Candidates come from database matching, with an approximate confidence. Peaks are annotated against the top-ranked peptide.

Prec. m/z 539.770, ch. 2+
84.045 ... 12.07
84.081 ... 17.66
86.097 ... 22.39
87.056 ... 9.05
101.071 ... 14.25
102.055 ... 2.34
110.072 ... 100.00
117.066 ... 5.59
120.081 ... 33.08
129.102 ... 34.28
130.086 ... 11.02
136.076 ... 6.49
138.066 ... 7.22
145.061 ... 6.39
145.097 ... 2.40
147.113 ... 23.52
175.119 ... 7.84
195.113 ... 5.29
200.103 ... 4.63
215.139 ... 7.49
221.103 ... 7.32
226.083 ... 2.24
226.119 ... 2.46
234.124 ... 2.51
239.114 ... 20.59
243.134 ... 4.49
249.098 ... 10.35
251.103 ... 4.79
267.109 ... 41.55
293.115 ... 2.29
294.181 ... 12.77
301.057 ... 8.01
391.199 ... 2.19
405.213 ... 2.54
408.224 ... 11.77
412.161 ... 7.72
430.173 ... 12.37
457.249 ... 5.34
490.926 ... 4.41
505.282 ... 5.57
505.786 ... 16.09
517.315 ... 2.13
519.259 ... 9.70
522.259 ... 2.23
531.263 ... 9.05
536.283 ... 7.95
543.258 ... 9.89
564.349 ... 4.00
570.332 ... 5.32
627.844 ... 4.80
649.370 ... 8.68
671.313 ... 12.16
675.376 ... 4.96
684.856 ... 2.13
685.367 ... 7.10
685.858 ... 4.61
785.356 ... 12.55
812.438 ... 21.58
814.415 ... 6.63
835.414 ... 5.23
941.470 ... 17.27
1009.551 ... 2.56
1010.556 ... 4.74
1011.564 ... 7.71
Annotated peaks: 84.045 is Imm-E-H2O; 84.081 is Imm-K-NH3; 86.097 is Imm-L/I; 87.056 is Imm-N; 101.071 is Imm-Q; 102.055 is Imm-E; 110.072 is Imm-H; 120.081 is Imm-F; 129.102 is y1-H2O; 130.086 is y1-NH3; 136.076 is Imm-Y; 147.113 is y1; 239.114 is a2; 249.098 is b2-H2O; 267.109 is b2; 293.115 is internal-EY; 294.181 is y2; 391.199 is y3-NH3; 405.213 is internal-YIQ; 408.224 is y3; 412.161 is b3-H2O; 430.173 is b3; 519.259 is y4-NH3; 531.263 is precursor-NH3 2+; 536.283 is y4; 543.258 is b4; 649.370 is y5; 671.313 is b5; 785.356 is b6; 812.438 is y6; 941.470 is y7
Proposed peptide: HEYIQNFK (0.99)
Molecular formula: C50H71N13O14
Share of listed intensity explained: 75%
Backbone bonds with an ion: 7 of 7
Species: Homo sapiens

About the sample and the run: Origin (species): Homo sapiens. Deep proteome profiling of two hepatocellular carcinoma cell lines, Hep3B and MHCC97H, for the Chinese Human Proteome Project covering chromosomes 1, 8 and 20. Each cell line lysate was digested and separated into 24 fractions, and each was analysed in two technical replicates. Experimental condition: run type: fraction series; strain: Hep3B; material: cells; health: hepatocellular carcinoma; method: Q Exactive, data-dependent LC-MS/MS; fraction: fraction 1. Fragmentation: HCD.